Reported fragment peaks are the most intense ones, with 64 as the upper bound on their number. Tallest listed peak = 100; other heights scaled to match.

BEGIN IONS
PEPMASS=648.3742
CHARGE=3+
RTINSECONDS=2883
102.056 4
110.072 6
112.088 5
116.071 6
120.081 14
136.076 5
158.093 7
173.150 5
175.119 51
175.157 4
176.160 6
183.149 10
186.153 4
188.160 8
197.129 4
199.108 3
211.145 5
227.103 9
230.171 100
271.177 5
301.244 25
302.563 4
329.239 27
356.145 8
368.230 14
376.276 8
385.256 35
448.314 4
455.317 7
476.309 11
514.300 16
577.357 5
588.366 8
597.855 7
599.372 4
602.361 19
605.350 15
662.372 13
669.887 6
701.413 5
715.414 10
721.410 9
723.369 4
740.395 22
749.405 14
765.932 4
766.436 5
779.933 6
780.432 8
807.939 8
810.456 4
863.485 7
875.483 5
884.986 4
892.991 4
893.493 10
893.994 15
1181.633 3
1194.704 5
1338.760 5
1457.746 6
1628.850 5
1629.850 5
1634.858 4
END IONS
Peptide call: (+229.16)-VFEGSPK(+229.16)PEEPLR (99%)
PTMs: a TMT 6/10/11-plex tag on the N-terminus and a TMT 6/10/11-plex tag on K7; Chemical formula: C83[13C]8H145N19[15N]2O25; Theoretical neutral mass: 1942.0930 Da; Explained intensity: 78%; Bonds covered: 9 of 12; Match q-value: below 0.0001; Source protein: Neutral cholesterol ester hydrolase 1 (Nceh1, Q8BLF1); Residues: 94-106; Species: Mus musculus
Annotation: 102.056 Imm-E; 112.088 Imm-R-17; 120.081 Imm-F; 158.093 y_1-17; 175.119 y_1; 183.149 int PL-28; 199.108 int PE-28; 211.145 int PL; 227.103 int PE; 230.171 intact tag; 271.177 y_2-17; 301.244 a_1; 329.239 b_1; 356.145 int PEE; 368.230 y_3-17; 385.256 y_3; 448.314 a_2; 455.317 int PK(+229.16); 476.309 b_2; 514.300 y_4; 577.357 a_3; 597.855 y_8^2; 599.372 int GSPK(+229.16); 602.361 b_7^2; 605.350 b_3; 662.372 b_4; 669.887 y_10^2; 715.414 b_9^2; 721.410 a_5; 723.369 y_6-17; 740.395 y_6; 749.405 b_5; 779.933 b_10^2; 780.432 b_10^2+i; 807.939 y_12^2; 810.456 int PK(+229.16)PEE; 1194.704 y_8; 1338.760 y_10

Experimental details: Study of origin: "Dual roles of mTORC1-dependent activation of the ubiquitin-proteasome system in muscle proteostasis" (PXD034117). The sample comes from Mus musculus. Sample details: material: skeletal muscle. Peptides were generated by digestion with trypsin. Spectrometer: Q Exactive HF.